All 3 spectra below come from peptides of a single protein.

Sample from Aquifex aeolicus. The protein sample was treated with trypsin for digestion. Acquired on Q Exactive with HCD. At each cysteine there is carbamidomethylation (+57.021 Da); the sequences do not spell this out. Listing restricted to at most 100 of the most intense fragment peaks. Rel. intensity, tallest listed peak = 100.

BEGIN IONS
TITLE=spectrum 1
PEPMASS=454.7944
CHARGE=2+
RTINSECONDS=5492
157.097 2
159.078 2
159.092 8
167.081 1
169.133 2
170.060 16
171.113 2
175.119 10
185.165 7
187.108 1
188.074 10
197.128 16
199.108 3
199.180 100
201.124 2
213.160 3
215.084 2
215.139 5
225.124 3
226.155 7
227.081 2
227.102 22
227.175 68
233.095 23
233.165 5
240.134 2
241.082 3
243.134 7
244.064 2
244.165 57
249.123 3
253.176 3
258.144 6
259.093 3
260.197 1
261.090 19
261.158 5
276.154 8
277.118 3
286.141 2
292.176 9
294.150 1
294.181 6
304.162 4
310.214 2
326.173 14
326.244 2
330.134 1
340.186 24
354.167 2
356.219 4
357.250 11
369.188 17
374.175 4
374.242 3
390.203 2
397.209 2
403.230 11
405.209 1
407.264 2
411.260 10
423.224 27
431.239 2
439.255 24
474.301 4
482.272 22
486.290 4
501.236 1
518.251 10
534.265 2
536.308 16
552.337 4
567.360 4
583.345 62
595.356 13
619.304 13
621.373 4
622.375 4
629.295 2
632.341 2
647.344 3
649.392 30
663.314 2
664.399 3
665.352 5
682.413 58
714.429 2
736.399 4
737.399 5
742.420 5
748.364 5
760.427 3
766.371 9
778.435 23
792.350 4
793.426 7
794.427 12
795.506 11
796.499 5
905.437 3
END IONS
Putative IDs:
- IIVPEIPK 99%
Labelled peaks: a2 at 199.18, y2-H2O at 226.16, b2 at 227.18, y2 at 244.17, y5^2+ at 292.18, IVP internal at 310.21, VPE internal at 326.17, b3 at 326.24, PEI internal at 340.19, y3 at 357.25, IVPE internal at 439.26, y4 at 486.29, b5 at 552.34, y5 at 583.35, y6-H2O at 664.40, y6 at 682.41, y7 at 795.51
Probably co-isolated: MELIFEK, charge 2, m/z 455.24; its peaks: b2 at 261.09, y2 at 276.15, b3 at 374.18, y3 at 423.22, y4 at 536.31, y5 at 649.39, y6 at 778.44

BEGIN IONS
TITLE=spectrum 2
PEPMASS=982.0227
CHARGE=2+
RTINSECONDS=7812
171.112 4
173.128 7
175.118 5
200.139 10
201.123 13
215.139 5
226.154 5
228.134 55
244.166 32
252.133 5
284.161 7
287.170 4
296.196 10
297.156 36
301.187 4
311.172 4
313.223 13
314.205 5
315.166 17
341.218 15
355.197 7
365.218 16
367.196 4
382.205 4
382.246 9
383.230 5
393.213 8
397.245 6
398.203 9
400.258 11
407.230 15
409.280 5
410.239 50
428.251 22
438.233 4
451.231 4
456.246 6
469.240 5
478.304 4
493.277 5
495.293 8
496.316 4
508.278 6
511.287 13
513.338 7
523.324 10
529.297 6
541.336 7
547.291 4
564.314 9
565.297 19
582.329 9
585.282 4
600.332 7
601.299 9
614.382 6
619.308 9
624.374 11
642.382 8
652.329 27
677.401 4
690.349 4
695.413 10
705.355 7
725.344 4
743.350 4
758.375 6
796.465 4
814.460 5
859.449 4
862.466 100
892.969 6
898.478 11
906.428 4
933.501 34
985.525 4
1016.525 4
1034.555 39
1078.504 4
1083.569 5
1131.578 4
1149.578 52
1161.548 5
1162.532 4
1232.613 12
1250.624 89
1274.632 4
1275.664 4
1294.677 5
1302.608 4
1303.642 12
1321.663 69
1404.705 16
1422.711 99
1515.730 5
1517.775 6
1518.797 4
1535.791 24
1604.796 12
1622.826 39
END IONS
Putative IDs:
- GGILSLTATDTAPLSGTYPK 99%
Labelled peaks: GI internal at 171.11, LS-CO internal at 173.13, a3 at 200.14, LS internal at 201.12, LT internal at 215.14, y2-H2O at 226.15, b3 at 228.13, y2 at 244.17, ILS-H2O internal at 296.20, a4 at 313.22, ILS internal at 314.21, b4 at 341.22, PLSG internal at 355.20, TAPL internal at 383.23, a5 at 400.26, y3 at 407.23, b5-H2O at 410.24, b5 at 428.25, PLSGT internal at 456.25, y4 at 508.28, a6 at 513.34, b6-H2O at 523.32, b6 at 541.34, y5-H2O at 547.29, y5 at 565.30, PLSGTY internal at 619.31, b7-H2O at 624.37, b7 at 642.38, y6 at 652.33, b8-H2O at 695.41, b9 at 814.46, y17-H2O^2+ at 859.45, y8 at 862.47, y9 at 933.50, y10 at 1034.56, b12-H2O at 1083.57, y11 at 1149.58, y12-H2O at 1232.61, y12 at 1250.62, y13-H2O at 1303.64, y13 at 1321.66, y14-H2O at 1404.71, y14 at 1422.71, y15-H2O at 1517.78, y15 at 1535.79, y16 at 1622.83

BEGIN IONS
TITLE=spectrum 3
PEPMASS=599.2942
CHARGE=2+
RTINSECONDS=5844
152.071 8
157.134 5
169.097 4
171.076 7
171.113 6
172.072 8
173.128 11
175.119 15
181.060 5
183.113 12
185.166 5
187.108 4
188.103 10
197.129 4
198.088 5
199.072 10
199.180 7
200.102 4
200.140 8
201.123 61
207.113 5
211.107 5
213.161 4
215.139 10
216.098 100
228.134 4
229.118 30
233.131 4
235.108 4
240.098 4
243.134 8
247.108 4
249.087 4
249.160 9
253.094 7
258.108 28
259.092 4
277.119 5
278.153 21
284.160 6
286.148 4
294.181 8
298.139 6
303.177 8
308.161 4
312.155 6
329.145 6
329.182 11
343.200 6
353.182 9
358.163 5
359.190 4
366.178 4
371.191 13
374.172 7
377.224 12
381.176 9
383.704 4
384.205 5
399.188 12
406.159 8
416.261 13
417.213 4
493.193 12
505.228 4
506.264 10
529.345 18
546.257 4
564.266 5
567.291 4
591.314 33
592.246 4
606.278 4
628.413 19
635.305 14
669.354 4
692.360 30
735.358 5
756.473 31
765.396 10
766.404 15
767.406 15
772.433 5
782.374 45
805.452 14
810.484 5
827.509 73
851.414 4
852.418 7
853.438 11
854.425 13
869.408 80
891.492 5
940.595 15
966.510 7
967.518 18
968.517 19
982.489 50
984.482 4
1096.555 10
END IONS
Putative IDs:
- TNLSFEEVMK 99%
Labelled peaks: a2 at 188.10, b2-H2O at 198.09, b2-NH3 at 199.07, b2 at 216.10, y2 at 278.15, b3-NH3 at 312.16, b3 at 329.18, EEV internal at 358.16, y3 at 377.22, b4-NH3 at 399.19, FEE internal at 406.16, SFEE internal at 493.19, FEEV internal at 505.23, y4 at 506.26, b5-NH3 at 546.26, y5 at 635.31, y6 at 782.37, y7 at 869.41, y8 at 982.49
Probably co-isolated: GAEIAQVLIQR, charge 2, m/z 599.35; its peaks: y1 at 175.12, b3 at 258.11, y2 at 303.18, b4 at 371.19, y3 at 416.26, y4 at 529.35, y5 at 628.41, b7 at 669.35, y6 at 756.47, y7 at 827.51, y8 at 940.60

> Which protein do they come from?
tRNA (guanine(26)-N(2)/guanine(27)-N(2))-dimethyltransferase (trm1, O67010).

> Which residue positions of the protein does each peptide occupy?
IIVPEIPK (11-18), GGILSLTATDTAPLSGTYPK (151-170), TNLSFEEVMK (364-373).

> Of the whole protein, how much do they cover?
They account for 38 of the protein's 392 residues (10%).